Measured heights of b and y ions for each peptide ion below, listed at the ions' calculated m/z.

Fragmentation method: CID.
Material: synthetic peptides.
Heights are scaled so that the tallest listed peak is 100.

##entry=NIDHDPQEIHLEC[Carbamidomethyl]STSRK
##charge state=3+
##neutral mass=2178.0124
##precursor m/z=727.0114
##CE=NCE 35
[228.134, 2] <b2>
[240.614, 5] <b4++>
[246.150, 1] <y4++>
[298.127, 6] <b5++>
[303.214, 1] <y2>
[343.161, 2] <b3>
[346.654, 1] <b6++>
[390.246, 2] <y3>
[434.203, 4] <y7++>
[475.204, 2] <b8++>
[480.220, 2] <b4>
[490.745, 4] <y8++>
[491.294, 5] <y4>
[531.746, 2] <b9++>
[559.275, 8] <y9++>
[578.326, 15] <y5>
[595.247, 31] <b5>
[600.276, 20] <b10++>
[615.817, 27] <y10++>
[656.818, 13] <b11++>
[680.338, 10] <y11++>
[692.300, 25] <b6>
[721.339, 11] <b12++>
[738.356, 9] <y6>
[744.367, 4] <y12++>
[792.894, 100] <y13++>
[801.354, 3] <b13++>
[844.870, 1] <b14++>
[850.407, 15] <y14++>
[867.399, 23] <y7>
[895.394, 8] <b15++>
[918.937, 42] <y15++>
[949.401, 12] <b8>
[976.450, 44] <y16++>
[980.483, 17] <y8>
[1016.961, 5] <b17++>
[1032.992, 6] <y17++>
[1062.485, 12] <b9>
[1117.542, 11] <y9>
[1199.544, 1] <b10>
[1230.626, 1] <y10>
[1312.628, 1] <b11>
[1359.669, 1] <y11>
[1584.780, 3] <y13>
//

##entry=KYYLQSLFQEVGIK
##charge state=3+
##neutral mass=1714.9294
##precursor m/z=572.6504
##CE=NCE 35
[260.197, 4] <y2>
[273.168, 1] <y5++>
[284.660, 1] <b4++>
[292.166, 2] <b2>
[317.218, 17] <y3>
[337.198, 6] <y6++>
[348.689, 7] <b5++>
[392.205, 13] <b6++>
[410.732, 48] <y7++>
[416.287, 9] <y4>
[448.747, 24] <b7++>
[455.229, 4] <b3>
[467.274, 13] <y8++>
[510.790, 11] <y9++>
[522.282, 24] <b8++>
[545.329, 28] <y5>
[568.313, 2] <b4>
[586.311, 10] <b9++>
[631.361, 3] <y11++>
[650.832, 19] <b10++>
[673.388, 56] <y6>
[696.372, 14] <b5>
[700.366, 23] <b11++>
[728.877, 21] <b12++>
[783.404, 21] <b6>
[785.419, 79] <b13++>
[794.424, 3] <y13++>
[820.456, 100] <y7>
[896.488, 31] <b7>
[933.540, 4] <y8>
[1020.572, 9] <y9>
[1043.556, 4] <b8>
[1148.631, 1] <y10>
[1171.615, 1] <b9>
[1300.657, 1] <b10>
[1424.778, 1] <y12>
[1456.747, 1] <b12>
//

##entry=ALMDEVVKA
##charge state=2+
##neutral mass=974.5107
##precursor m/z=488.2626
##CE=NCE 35
[185.128, 18] <b2>
[208.647, 1] <y4++>
[218.150, 16] <y2>
[273.168, 1] <y5++>
[316.169, 6] <b3>
[317.218, 5] <y3>
[396.202, 18] <y7++>
[416.287, 17] <y4>
[431.196, 19] <b4>
[443.739, 100] <b8++>
[545.329, 3] <y5>
[560.238, 5] <b5>
[659.307, 9] <b6>
[660.356, 19] <y6>
[758.375, 56] <b7>
[791.397, 50] <y7>
[886.470, 6] <b8>
[904.481, 1] <y8>
//

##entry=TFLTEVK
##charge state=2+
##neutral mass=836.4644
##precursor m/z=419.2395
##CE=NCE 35
[147.113, 1] <y1>
[238.639, 1] <y4++>
[246.181, 7] <y2>
[249.123, 37] <b2>
[295.181, 1] <y5++>
[362.207, 6] <b3>
[368.716, 2] <y6++>
[375.224, 2] <y3>
[463.255, 1] <b4>
[476.271, 17] <y4>
[589.356, 100] <y5>
[592.298, 2] <b5>
[691.366, 1] <b6>
[736.424, 3] <y6>
//

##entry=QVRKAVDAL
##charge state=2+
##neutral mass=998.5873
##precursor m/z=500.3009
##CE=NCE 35
[203.139, 11] <y2>
[228.134, 3] <b2>
[292.187, 1] <b5++>
[308.687, 1] <y6++>
[318.166, 9] <y3>
[341.722, 15] <b6++>
[384.235, 7] <b3>
[399.235, 84] <b7++>
[417.234, 21] <y4>
[434.754, 100] <b8++>
[436.272, 13] <y8++>
[488.271, 3] <y5>
[512.330, 8] <b4>
[583.367, 16] <b5>
[616.366, 6] <y6>
[682.436, 38] <b6>
[772.468, 9] <y7>
[797.463, 15] <b7>
[868.500, 7] <b8>
[871.536, 37] <y8>
//

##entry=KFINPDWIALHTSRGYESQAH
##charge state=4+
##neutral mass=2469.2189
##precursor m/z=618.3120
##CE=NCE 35
[178.090, 1] <y3++>
[195.131, 1] <b3++>
[221.606, 1] <y4++>
[227.114, 3] <y2>
[252.152, 1] <b4++>
[276.171, 4] <b2>
[286.127, 1] <y5++>
[300.679, 1] <b5++>
[345.493, 1] <y9+++>
[355.172, 1] <y3>
[358.192, 1] <b6++>
[379.176, 1] <y10+++>
[389.255, 5] <b3>
[396.170, 1] <y7++>
[424.862, 20] <y11+++>
[442.204, 10] <y4>
[445.912, 2] <b11+++>
[451.232, 6] <b7++>
[462.557, 6] <y12+++>
[474.220, 2] <y8++>
[479.594, 1] <b12+++>
[486.236, 34] <y13+++>
[503.298, 7] <b4>
[507.774, 7] <b8++>
[508.605, 3] <b13+++>
[517.736, 11] <y9++>
[523.930, 14] <y14+++>
[543.293, 9] <b9++>
[568.260, 33] <y10++>
[571.247, 7] <y5>
[585.957, 43] <y15+++>
[600.350, 28] <b5>
[634.000, 4] <b16+++>
[636.789, 64] <y11++>
[656.650, 53] <y17+++>
[668.364, 10] <b11++>
[677.015, 4] <b17+++>
[693.331, 50] <y12++>
[694.664, 23] <y18+++>
[706.025, 2] <b18+++>
[715.377, 29] <b6>
[718.888, 4] <b12++>
[728.850, 100] <y13++>
[732.359, 28] <y19+++>
[734.310, 4] <y6>
[748.711, 26] <b19+++>
[762.404, 4] <b13++>
[772.390, 36] <b20+++>
[781.382, 74] <y20+++>
[785.392, 31] <y14++>
[791.332, 5] <y7>
[840.454, 4] <b14++>
[878.432, 20] <y15++>
[901.457, 26] <b7>
[935.945, 5] <y16++>
[947.433, 1] <y8>
[950.497, 1] <b16++>
[984.472, 47] <y17++>
[1014.541, 8] <b8>
[1034.465, 3] <y9>
[1041.493, 20] <y18++>
[1058.534, 2] <b18++>
[1085.578, 10] <b9>
[1122.563, 1] <b19++>
[1135.513, 2] <y10>
[1171.569, 1] <y20++>
[1198.662, 4] <b10>
[1272.572, 1] <y11>
[1456.693, 1] <y13>
[1569.777, 1] <y14>
//

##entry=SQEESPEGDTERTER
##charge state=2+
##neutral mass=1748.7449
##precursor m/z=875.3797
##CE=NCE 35
[304.162, 2] <y2>
[345.140, 6] <b3>
[405.209, 13] <y3>
[453.717, 1] <y7++>
[474.183, 3] <b4>
[482.228, 16] <y8++>
[546.749, 1] <y9++>
[561.215, 25] <b5>
[561.310, 25] <y4>
[595.276, 16] <y10++>
[638.792, 79] <y11++>
[658.268, 1] <b6>
[673.279, 3] <b12++>
[690.353, 2] <y5>
[703.313, 28] <y12++>
[723.803, 1] <b13++>
[767.834, 10] <y13++>
[787.310, 8] <b7>
[788.324, 3] <b14++>
[791.401, 100] <y6>
[831.864, 3] <y14++>
[844.332, 11] <b8>
[906.428, 3] <y7>
[959.359, 18] <b9>
[963.449, 31] <y8>
[1060.406, 1] <b10>
[1092.492, 1] <y9>
[1189.449, 9] <b11>
[1189.544, 9] <y10>
[1276.576, 2] <y11>
[1345.550, 8] <b12>
[1405.619, 1] <y12>
[1446.598, 2] <b13>
[1534.662, 1] <y13>
[1575.641, 23] <b14>
//